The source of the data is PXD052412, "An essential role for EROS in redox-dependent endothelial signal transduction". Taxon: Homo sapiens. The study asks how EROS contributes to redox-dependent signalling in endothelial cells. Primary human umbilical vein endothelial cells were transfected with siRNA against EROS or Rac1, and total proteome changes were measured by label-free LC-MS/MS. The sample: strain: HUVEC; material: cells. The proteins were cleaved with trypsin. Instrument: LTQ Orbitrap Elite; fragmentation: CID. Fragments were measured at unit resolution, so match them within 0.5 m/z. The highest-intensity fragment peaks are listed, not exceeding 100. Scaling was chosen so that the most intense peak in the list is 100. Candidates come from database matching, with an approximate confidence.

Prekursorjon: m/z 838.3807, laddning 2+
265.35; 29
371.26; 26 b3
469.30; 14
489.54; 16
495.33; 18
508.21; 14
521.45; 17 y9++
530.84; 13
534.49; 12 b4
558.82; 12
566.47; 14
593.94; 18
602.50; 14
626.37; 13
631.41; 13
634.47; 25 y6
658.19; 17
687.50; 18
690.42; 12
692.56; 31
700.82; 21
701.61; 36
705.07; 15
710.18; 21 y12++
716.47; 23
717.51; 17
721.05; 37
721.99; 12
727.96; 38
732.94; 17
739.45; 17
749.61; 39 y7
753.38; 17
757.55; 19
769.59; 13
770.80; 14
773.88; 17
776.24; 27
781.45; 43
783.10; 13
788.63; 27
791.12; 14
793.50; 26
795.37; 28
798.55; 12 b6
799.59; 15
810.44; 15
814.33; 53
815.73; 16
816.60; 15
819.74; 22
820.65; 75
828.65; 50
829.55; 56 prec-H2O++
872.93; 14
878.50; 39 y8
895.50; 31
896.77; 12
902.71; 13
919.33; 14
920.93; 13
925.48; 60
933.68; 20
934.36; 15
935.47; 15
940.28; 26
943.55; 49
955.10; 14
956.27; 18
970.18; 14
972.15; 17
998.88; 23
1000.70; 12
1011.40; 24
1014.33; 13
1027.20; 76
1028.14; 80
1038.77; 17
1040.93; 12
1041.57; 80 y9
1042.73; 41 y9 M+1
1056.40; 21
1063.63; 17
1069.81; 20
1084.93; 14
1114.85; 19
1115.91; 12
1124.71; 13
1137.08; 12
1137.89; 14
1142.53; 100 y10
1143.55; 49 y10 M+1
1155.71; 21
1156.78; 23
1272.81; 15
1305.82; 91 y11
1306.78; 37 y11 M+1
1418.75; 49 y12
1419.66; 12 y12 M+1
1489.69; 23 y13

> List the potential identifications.
WALYTYEDGSDDLK
Match confidence: confident, 99%